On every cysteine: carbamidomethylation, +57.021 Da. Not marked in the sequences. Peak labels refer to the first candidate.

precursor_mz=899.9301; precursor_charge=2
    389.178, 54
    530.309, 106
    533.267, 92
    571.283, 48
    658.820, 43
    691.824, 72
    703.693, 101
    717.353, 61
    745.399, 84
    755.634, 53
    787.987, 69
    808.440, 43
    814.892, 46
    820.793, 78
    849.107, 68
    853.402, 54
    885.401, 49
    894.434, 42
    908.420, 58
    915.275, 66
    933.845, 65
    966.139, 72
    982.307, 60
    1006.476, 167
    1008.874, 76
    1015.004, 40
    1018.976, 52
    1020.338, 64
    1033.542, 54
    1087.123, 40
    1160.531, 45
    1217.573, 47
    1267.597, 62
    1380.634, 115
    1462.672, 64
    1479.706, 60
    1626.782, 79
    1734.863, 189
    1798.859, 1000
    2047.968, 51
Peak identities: y4 (530.309) | y6 (745.399) | y8 (1006.476) | y11 (1380.634) | y12 (1479.706) | y13 (1626.782) | b5 (533.267) | b8 (894.434) | y12-NH3 (1462.672) | precursor (1798.859)
Best hit: TAFVNM[Oxidation]LTCSQVHFK (confidence 99%)
Formula: C79H123N21O23S2; Precursor mass error: -4.8 ppm; Backbone bonds with an ion: 8 of 14; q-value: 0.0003; Observed mass: 1797.846 Da; Order not fixed by the main ion series: T1-A2, M6-L7, S10-Q11, V12-K15

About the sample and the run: Species of origin: Mus musculus. Experimental condition: treatment: proximity-dependent biotinylation of Lima1 interactors; extract: anti-biotin antibody enrichment of biotinylated peptides. Enzymatic digestion was performed using trypsin. Data were collected on timsTOF Pro. Fragment peaks have been charge-reduced to 1+ wherever their charge could be determined.